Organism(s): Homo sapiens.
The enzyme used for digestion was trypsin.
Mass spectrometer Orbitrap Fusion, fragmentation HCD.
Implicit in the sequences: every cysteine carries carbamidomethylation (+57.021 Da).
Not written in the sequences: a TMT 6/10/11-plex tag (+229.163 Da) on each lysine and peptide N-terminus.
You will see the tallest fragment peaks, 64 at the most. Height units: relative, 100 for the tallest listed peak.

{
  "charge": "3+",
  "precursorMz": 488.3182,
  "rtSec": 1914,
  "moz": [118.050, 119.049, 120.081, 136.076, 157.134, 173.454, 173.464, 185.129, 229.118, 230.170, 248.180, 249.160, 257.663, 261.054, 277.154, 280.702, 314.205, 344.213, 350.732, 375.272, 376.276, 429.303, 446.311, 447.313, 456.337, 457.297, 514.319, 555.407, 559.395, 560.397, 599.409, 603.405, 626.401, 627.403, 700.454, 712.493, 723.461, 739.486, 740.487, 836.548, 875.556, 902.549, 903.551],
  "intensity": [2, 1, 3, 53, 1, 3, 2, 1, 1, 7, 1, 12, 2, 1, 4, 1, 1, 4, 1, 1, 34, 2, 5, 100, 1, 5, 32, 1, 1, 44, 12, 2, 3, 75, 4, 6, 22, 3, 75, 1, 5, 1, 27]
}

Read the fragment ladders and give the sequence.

Precursor record: m/z 488.3182 | charge 3+ | neutral mass 1461.933 Da.

y ladder, starting at 19.018 for water plus a proton, read from the C-terminus:
y1 376.276: +357.258 = K(+229.16)
y2 447.313: +71.037 = A
y3 560.397: +113.084 = L/I
y4 723.461: +163.064 = Y
y5 836.548: +113.087 = L/I
Whole peptide (MH+) minus the last y ion: 626.39 = a gap that this step does not resolve

b ladder, starting at 1.007 for a proton, read from the N-terminus:
b1 344.213: +343.206 = N with the terminal +229.16
b2 457.297: +113.084 = L/I
b3 514.319: +57.022 = G
b4 627.403: +113.084 = L/I
b5 740.487: +113.084 = L/I
b6 903.551: +163.064 = Y
From the final b ion to the full peptide (MH+, water subtracted): 541.38 = a gap that this step does not resolve

Calculated mass 1461.932 Da; matched peptide NLGLLYIAK. These steps cannot tell L from I.

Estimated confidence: 99%
Matched peaks:
- 376.276: y1 +K
- 447.313: y2 +A
- 560.397: y3 +I
- 280.702: y3^2
- 723.461: y4 +Y
- 836.548: y5 +L
- 344.213: b1 +N
- 457.297: b2 +L
- 514.319: b3 +G
- 627.403: b4 +L
- 740.487: b5 +L
- 903.551: b6 +Y
- 429.303: a2
- 599.409: a4
- 712.493: a5
- 875.556: a6
- 157.134: internal IA-CO
- 185.129: internal IA
- 249.160: internal LY-CO
- 277.154: internal LY
- 136.076: imm Y
- 230.170: whole tag